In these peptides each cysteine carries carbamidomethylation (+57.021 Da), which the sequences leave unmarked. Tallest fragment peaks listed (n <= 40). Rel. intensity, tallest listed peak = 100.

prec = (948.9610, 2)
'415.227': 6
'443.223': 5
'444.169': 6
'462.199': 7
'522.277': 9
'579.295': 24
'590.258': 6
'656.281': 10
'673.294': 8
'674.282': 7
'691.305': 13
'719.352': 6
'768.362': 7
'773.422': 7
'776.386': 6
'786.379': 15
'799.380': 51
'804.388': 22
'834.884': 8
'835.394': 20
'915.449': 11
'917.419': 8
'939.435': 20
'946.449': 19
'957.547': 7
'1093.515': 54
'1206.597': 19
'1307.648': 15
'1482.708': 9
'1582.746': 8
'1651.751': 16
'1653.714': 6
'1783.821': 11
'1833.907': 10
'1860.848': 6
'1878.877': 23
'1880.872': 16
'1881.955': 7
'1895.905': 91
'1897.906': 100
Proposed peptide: INSM[Oxidation]QTIFFGYGPMFK
Confidence in the match: very likely, 90%
Error: +6.6 ppm
Explained intensity: 46%
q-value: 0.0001
Measured neutral mass: 1895.907 Da
Residues the ladder does not order: G10-Y11, P13-K16
Identified fragments:
462.199  b4
522.277  y4
579.295  y5
590.258  b5
673.294  b6-18
674.282  b6-17
691.305  b6
786.379  b7-18
799.380  y7
804.388  b7
835.394  y14^2+
946.449  y8
1093.515  y9
1206.597  y10
1307.648  y11
1582.746  y13
1651.751  y14-18
1783.821  y15

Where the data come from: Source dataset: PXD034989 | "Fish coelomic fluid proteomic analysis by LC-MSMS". The digest was prepared with trypsin. Which instrument? timsTOF Pro.